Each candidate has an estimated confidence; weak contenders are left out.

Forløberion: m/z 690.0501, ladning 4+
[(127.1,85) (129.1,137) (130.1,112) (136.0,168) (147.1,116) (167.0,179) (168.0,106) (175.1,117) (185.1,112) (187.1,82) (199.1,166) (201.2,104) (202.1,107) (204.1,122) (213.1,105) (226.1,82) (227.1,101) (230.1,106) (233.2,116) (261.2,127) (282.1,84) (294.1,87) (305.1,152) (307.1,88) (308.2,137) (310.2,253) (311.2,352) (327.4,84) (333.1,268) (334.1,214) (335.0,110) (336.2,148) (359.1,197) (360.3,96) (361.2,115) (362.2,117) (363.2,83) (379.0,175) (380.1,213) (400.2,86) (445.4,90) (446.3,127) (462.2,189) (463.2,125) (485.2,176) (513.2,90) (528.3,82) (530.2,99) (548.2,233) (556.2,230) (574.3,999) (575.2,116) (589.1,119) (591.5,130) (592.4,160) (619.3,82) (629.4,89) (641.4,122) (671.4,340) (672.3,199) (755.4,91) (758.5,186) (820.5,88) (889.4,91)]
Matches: none found
Neutral mass: 2756.171 Da

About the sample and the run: Origin (species): Mus musculus. Instrument = Orbitrap Fusion Lumos. MS2 resolution: low (0.5 m/z tolerance).